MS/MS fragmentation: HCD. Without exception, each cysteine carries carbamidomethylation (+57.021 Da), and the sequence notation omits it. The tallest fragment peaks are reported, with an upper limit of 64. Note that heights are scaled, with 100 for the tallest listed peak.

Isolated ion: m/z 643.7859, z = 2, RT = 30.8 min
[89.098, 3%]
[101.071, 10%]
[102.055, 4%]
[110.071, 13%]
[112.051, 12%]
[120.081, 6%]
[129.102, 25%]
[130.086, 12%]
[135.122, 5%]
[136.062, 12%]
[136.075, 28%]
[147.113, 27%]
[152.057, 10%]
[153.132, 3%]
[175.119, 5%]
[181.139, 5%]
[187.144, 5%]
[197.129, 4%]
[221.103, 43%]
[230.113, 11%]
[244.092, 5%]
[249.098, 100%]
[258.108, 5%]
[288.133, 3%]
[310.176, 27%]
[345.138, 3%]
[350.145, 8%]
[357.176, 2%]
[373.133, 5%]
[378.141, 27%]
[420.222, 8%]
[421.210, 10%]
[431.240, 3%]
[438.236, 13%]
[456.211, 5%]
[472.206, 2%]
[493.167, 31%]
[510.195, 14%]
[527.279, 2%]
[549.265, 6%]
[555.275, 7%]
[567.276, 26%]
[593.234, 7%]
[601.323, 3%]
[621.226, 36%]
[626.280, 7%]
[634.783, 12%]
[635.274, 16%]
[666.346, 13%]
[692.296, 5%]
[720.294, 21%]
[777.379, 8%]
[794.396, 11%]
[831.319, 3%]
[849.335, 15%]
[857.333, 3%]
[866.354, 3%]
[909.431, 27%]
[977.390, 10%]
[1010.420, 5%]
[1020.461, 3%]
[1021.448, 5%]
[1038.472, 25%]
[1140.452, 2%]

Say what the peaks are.
147.11 is y1, 310.18 is y2, 438.24 is y3, 567.28 is y4, 666.35 is y5, 794.40 is y6, 909.43 is y7, 1038.47 is y8, 249.10 is b2, 378.14 is b3, 493.17 is b4, 621.23 is b5, 720.29 is b6, 849.34 is b7, 977.39 is b8, 1140.45 is b9, 129.10 is y1-H2O, 130.09 is y1-NH3, 420.22 is y3-H2O, 421.21 is y3-NH3, 549.27 is y4-H2O, 777.38 is y6-NH3, 1020.46 is y8-H2O, 1021.45 is y8-NH3, 831.32 is b7-H2O, 221.10 is a2, 350.15 is a3, 593.23 is a5, 692.30 is a6, 634.78 is prec-H2O++, 635.27 is prec-NH3++, 230.11 is int(EQ-CO), 244.09 is int(DQ), 258.11 is int(EQ), 357.18 is int(QVE), 373.13 is int(EDQ), 472.21 is int(EDQV), 510.20 is int(HEDQ), 101.07 is Q immonium, 102.06 is E immonium, 110.07 is H immonium, 136.08 is Y immonium

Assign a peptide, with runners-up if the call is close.
* [Gln->pyro-Glu]-QHEDQVEQYK: very high, 99%

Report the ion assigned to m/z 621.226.
m/z 621.226 represents b5, namely the first 5 residues (QHEDQ), charge 1+.